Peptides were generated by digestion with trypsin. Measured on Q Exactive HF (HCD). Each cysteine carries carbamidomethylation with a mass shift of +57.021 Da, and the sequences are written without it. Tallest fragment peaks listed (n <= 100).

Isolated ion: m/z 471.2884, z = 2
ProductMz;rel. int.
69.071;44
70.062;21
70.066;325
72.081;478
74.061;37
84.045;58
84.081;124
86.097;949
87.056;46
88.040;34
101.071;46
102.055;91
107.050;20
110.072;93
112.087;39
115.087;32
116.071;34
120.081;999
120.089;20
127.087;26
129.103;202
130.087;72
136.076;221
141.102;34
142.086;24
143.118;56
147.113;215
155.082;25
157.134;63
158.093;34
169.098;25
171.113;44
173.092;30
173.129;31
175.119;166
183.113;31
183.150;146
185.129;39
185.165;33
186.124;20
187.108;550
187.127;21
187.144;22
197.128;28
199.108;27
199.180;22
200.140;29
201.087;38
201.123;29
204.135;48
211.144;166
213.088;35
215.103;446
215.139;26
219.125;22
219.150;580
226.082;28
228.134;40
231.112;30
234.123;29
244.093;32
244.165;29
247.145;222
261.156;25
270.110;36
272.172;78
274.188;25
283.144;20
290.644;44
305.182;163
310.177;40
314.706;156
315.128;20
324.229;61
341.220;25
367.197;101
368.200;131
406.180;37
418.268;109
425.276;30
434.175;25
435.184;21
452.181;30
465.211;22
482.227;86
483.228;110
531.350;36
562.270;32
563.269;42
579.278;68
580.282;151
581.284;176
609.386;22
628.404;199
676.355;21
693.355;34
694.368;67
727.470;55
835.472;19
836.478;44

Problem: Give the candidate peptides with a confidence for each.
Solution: {"DVVPIITGK": "99%"}

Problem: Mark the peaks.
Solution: {"147.113": "y1", "204.135": "y2", "305.182": "y3", "418.268": "y4", "531.350": "y5", "628.404": "y6", "314.706": "y6++", "727.470": "y7", "215.103": "b2", "129.103": "y1-H2O", "130.087": "y1-NH3", "186.124": "y2-H2O", "201.123": "y4-NH3++", "88.040": "a1", "187.108": "a2", "324.229": "internal PII", "425.276": "internal PIIT", "70.066": "imm(P)", "72.081": "imm(V)", "74.061": "imm(T)", "84.081": "imm(K-NH3)", "86.097": "imm(L/I)"}

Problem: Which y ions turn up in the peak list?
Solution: y1, y2, y3, y4, y5, y6 and y7.

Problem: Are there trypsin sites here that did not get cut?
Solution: None.